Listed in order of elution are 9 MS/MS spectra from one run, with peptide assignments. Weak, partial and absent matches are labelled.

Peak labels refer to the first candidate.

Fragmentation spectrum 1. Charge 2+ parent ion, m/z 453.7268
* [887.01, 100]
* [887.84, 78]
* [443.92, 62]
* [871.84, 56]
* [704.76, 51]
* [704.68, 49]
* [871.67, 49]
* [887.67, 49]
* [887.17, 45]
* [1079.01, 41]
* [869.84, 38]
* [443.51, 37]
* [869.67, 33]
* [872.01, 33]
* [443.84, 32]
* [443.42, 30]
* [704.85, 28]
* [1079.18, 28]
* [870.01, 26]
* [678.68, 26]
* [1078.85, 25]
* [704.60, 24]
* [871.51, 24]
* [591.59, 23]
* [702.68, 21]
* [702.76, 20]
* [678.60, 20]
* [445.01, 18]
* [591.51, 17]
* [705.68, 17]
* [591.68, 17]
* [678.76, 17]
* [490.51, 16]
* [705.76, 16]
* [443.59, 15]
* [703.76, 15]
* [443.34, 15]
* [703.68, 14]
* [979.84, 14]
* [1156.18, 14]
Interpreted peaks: 490.51 -> y4; 678.60 -> y6 +GM
Ranked matches:
1. NNGMTTIR - 40%

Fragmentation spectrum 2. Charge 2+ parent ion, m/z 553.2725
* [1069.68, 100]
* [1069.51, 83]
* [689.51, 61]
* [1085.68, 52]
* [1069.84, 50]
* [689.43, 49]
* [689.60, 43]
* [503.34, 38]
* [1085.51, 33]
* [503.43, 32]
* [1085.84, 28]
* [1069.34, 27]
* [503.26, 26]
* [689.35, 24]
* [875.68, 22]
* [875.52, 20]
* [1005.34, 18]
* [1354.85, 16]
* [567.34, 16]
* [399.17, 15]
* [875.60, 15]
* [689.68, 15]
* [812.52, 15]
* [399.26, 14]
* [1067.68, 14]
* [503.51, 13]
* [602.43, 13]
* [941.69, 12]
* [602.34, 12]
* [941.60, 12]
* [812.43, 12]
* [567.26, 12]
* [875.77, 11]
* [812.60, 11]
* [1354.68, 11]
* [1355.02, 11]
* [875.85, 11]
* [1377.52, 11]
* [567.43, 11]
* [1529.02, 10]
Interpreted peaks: 503.34 -> y4; 602.43 -> y5 +V; 689.51 -> y6 +S; 875.68 -> y8 +GE; 399.17 -> b4-H2O; 812.52 -> b8-H2O; 941.69 -> b9-H2O
Ranked matches:
1. ETGESVNLEK - 90%

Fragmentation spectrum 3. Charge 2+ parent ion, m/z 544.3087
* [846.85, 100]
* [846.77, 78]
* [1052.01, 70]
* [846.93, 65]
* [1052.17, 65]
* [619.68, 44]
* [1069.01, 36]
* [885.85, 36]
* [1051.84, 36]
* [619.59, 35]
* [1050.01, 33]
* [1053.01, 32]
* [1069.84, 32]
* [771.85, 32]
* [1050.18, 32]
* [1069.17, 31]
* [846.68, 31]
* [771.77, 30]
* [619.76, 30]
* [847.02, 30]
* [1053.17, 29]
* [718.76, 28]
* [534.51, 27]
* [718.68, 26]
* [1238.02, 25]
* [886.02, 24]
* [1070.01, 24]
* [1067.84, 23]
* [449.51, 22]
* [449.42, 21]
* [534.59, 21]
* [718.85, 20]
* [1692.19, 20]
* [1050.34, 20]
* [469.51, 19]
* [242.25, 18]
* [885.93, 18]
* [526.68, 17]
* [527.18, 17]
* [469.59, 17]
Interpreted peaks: 449.51 -> y4; 619.68 -> y6 +GL; 718.76 -> y7 +V; 846.85 -> y8 +Q; 242.25 -> b2 +IQ; 469.51 -> b4 +QV; 526.68 -> b5 +G
Ranked matches:
1. IQQVGLSTNK - 65%

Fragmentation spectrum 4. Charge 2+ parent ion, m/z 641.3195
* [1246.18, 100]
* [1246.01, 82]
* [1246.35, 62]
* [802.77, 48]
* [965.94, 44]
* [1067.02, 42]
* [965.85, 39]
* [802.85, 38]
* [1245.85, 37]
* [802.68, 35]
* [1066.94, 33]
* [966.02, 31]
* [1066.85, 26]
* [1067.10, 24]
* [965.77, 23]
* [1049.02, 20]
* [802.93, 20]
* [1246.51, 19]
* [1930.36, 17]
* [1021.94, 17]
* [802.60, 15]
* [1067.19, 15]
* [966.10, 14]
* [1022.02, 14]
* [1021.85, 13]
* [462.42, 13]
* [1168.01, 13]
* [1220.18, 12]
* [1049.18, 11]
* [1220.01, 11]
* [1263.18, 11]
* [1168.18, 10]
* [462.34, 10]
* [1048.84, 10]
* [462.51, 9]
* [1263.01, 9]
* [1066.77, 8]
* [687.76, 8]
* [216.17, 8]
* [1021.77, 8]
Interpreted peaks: 687.76 -> y6; 802.77 -> y7 +N[Deamidated]; 965.94 -> y8 +Y; 1067.02 -> y9 +T; 1168.01 -> y10 +T; 216.17 -> b2 +NT; 1048.84 -> y9-H2O; 462.42 -> b4-H2O
Ranked matches:
1. NTTYN[Deamidated]GIEIQK - 60%
2. NTTYNGIEIQ[Deamidated]K - 5%
Positional isomers that this scan does not fully resolve.

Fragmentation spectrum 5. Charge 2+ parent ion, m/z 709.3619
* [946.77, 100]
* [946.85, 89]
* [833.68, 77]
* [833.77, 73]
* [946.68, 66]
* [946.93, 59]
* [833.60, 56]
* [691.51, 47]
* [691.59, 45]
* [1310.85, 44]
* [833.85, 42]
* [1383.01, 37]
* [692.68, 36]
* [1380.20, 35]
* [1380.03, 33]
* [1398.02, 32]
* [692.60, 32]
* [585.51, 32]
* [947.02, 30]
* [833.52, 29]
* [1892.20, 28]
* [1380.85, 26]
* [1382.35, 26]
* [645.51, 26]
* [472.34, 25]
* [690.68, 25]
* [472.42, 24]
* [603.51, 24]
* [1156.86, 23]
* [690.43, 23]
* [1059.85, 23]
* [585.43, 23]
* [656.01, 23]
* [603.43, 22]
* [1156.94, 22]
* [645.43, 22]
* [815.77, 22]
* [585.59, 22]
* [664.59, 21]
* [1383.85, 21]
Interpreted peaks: 603.51 -> y5; 833.68 -> y7 +ET; 946.77 -> y8 +I; 1059.85 -> y9 +L; 472.34 -> b5; 585.51 -> b6 +I; 815.77 -> b8 +ET; 1156.86 -> b11 +NQV
Ranked matches:
1. ATDALIETNQVDK - 75%

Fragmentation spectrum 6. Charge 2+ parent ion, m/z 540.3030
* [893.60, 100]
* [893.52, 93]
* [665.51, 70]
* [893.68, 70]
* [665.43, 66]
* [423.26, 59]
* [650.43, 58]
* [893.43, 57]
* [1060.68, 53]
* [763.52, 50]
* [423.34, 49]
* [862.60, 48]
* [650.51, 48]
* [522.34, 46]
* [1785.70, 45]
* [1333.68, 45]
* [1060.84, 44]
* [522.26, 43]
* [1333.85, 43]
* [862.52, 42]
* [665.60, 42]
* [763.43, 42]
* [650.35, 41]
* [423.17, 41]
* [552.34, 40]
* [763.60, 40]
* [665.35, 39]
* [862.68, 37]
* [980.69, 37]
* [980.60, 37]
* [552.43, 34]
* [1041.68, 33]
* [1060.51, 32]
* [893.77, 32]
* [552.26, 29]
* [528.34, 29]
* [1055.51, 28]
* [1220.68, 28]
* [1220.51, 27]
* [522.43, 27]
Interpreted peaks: 423.26 -> y3 +YLK; 552.34 -> y4 +E; 665.51 -> y5 +L; 893.60 -> y7 +DL; 980.69 -> y8 +S; 528.34 -> b5
Ranked matches:
1. VSDLLEYLK - 90%

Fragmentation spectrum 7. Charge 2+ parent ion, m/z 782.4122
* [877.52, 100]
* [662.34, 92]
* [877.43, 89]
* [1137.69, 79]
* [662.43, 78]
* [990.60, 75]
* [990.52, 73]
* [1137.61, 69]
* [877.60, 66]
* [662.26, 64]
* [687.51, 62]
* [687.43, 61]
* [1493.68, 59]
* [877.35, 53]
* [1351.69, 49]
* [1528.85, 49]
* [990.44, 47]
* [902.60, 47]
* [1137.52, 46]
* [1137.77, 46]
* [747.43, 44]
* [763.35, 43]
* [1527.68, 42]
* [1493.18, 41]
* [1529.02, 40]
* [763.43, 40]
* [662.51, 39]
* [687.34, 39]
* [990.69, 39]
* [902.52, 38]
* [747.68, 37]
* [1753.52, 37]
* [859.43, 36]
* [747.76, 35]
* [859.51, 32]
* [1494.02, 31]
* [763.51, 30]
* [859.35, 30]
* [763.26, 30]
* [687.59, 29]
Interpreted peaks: 662.34 -> y6; 763.35 -> y7 +T; 877.52 -> y8 +N; 990.60 -> y9 +L; 1137.69 -> y10 +F; 1351.69 -> y12 +DV; 687.51 -> b6; 902.60 -> b8 +NT
Ranked matches:
1. LVDVFLNTPFEGGR - 90%

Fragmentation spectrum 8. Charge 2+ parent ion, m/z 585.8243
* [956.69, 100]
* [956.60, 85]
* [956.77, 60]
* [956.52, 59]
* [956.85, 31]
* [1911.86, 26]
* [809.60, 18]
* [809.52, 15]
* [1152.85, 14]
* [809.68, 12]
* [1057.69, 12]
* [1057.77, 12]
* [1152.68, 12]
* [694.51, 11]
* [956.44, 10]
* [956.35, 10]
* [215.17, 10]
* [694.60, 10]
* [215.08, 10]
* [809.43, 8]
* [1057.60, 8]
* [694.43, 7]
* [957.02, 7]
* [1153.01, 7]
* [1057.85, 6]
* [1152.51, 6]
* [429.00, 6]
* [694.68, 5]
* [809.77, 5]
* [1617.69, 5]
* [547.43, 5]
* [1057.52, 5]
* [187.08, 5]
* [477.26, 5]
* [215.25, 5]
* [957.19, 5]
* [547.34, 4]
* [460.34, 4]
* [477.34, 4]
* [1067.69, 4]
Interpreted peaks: 460.34 -> y4; 547.43 -> y5 +S; 694.51 -> y6 +F; 809.60 -> y7 +D; 956.69 -> y8 +F; 1057.69 -> y9 +T; 215.17 -> b2 +IT; 477.26 -> b4 +FD; 187.08 -> a2
Ranked matches:
1. ITFDFSSLLK - 90%

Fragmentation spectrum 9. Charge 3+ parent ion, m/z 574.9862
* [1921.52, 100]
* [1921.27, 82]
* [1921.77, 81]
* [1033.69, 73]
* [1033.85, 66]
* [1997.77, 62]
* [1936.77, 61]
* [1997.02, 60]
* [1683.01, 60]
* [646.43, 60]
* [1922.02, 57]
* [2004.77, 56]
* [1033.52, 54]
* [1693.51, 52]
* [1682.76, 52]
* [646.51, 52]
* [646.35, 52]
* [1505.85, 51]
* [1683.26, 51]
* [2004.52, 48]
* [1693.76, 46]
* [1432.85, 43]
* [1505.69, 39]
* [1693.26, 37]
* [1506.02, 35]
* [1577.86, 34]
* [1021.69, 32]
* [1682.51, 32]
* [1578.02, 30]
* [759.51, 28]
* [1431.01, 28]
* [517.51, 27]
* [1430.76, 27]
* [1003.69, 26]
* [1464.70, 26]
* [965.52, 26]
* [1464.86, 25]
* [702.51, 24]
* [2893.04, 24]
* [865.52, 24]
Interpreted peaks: 702.51 -> y7; 865.52 -> y8 +Y; 1033.69 -> y10 +PA; 517.51 -> y10++; 1021.69 -> b9; 1432.85 -> b13; 1003.69 -> b9-H2O; 759.51 -> a7
Ranked matches:
1. [Carbamidomethyl]-TLTGIFPAYLNALSGK - 40%

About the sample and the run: The study's record names Mycoplasmoides genitalium G37 and Mycoplasma mycoides subsp. capri str. GM12. The study tests whether the surface protein hexosylation system, which uses hexoses cleaved from exogenous oligosaccharides, is conserved in minimal-genome mycoplasmas, including the synthetic minimal bacterium JCVI-Syn3A. Membrane-enriched proteins were digested and analysed by LC-MS/MS to find hexosylated peptides and sites. Recorded for this sample: strain: JCVI-Syn3A; material: membrane-enriched cell fraction; genotype: synthetic minimal genome; medium: SP4 medium with 3 mg/mL maltose; time: stationary phase; extract: trypsin/Lys-C digest, C18 cleanup. Proteolysis was carried out with trypsin. Instrument for these spectra: LTQ Orbitrap Velos Pro. Fragment masses are of low resolution, good to about 0.5 m/z.